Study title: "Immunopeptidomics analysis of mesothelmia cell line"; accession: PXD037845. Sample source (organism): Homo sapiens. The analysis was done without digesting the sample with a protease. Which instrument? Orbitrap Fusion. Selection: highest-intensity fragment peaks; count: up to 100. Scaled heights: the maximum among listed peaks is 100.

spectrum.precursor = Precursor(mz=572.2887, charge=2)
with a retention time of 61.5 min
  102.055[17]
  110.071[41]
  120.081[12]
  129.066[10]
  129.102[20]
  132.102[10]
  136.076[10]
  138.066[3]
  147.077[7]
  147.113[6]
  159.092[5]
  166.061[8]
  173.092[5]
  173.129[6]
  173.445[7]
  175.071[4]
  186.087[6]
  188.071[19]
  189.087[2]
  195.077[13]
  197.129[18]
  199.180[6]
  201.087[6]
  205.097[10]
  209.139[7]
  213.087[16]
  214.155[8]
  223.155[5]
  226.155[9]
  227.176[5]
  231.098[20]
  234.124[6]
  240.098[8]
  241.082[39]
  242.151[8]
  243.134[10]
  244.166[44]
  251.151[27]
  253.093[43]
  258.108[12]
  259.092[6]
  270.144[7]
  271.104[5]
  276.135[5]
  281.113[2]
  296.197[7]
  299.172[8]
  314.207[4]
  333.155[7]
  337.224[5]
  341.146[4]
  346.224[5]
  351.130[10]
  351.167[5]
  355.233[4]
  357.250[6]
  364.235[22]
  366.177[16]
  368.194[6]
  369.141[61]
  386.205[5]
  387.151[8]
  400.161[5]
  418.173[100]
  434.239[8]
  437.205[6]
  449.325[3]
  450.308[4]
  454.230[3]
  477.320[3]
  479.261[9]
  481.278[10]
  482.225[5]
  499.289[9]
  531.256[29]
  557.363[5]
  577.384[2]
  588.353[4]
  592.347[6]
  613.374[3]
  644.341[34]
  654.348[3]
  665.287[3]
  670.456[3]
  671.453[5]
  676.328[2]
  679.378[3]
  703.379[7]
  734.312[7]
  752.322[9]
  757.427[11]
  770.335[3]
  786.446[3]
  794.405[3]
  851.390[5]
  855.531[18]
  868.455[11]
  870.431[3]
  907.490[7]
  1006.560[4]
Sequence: EEQIIIHDF [99%]
Mods: none | Calculated monoisotopic mass: 1142.5608 Da | From protein: Receptor-type tyrosine-protein phosphatase gamma (PTPRG, P23470) | Position in protein: 1290-1298 | Measured neutral mass: 1142.563 Da | Residues whose order the peaks leave open: D8-F9
Peaks accounted for: 102.06 is a1, 110.07 is imm. H, 120.08 is imm. F, 231.10 is a2, 241.08 is b2-H2O, 259.09 is b2, 281.11 is y2, 355.23 is internal-QII, 364.24 is internal-IIH, 366.18 is internal-IHD, 369.14 is b3-H2O, 387.15 is b3, 400.16 is y3-H2O, 418.17 is y3, 434.24 is y7-H2O++, 477.32 is internal-IIIH, 479.26 is internal-IIHD, 482.23 is b4-H2O, 531.26 is y4, 644.34 is y5, 757.43 is y6, 868.46 is y7-NH3